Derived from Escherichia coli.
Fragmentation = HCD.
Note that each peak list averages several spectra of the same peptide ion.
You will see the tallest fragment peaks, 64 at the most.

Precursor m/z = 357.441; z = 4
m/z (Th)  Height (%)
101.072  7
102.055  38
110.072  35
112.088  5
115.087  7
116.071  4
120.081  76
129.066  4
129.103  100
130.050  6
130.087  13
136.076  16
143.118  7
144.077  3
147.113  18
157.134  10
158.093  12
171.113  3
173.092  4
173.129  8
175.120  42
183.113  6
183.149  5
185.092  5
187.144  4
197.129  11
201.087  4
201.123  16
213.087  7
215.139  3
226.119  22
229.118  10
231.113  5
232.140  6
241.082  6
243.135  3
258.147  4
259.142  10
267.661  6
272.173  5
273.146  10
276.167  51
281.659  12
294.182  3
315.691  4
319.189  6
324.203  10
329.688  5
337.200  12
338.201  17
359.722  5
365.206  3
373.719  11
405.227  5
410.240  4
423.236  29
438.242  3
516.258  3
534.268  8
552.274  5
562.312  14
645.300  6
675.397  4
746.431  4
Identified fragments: y1 (175.12) | y2 (276.17) | y3 (423.24) | y4 (552.27) | b3 (337.20) | b5 (562.31) | b5^2 (281.66) | b6 (675.40) | b6^2 (338.20) | b7 (746.43) | b7^2 (373.72) | b8^2 (438.24) | y1-NH3 (158.09) | y2-NH3 (259.14) | y3-H2O (405.23) | y4-H2O (534.27) | b2-NH3 (183.11) | b3-H2O (319.19) | b5-NH3^2 (273.15) | b6-NH3^2 (329.69) | b7-NH3^2 (365.21) | int(AE-CO) (173.09) | int(AE) (201.09) | int(PQ) (226.12) | int(PQLA) (410.24) | imm Q (101.07) | imm E (102.06) | imm H (110.07) | imm R-NH3 (112.09) | imm F (120.08)
Match: KAHPQLAEEFTR
Match confidence: 99%
Mods: none
Molecular formula: C63H99N19O19
Share of listed intensity explained: 59%
Order not shown by the fragments: K1-H3, P4-Q5